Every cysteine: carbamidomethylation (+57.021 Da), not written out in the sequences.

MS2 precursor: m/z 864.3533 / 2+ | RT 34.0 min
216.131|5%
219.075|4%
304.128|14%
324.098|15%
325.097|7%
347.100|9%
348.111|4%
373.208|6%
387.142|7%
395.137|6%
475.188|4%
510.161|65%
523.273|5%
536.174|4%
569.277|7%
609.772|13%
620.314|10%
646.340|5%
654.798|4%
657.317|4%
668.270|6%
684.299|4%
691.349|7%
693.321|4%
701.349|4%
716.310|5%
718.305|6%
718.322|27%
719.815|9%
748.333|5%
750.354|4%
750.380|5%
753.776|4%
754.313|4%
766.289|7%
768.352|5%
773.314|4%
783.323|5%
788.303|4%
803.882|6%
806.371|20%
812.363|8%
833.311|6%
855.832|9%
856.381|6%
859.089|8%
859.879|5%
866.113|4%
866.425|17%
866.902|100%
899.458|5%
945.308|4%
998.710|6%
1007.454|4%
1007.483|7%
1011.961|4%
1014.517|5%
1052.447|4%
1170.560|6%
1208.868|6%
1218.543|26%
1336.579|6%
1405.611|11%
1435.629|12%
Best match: YCADPDAEDASNIMR
Chance of being right: 0.90
Molecular formula: C69H106N20O28S2
Monoisotopic mass: 1726.6927 Da
Explained intensity: 29%
Precursor neutral mass: 1726.692 Da
Residues whose order the peaks leave open: Y1-C2, P5-E8, S11-R15
Peak annotations: 510.161 [b4], 1218.543 [y11], 806.371 [y7], 324.098 [b2], 609.772 [y11++], 620.314 [y5], 855.832 [precursor-NH3++], 347.100 [int CAD], 691.349 [y6], 395.137 [b3]

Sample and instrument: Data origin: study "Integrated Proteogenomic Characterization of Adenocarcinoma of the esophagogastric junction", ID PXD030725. The sample under study is from Homo sapiens. Protease: trypsin. Instrument used: autoflex.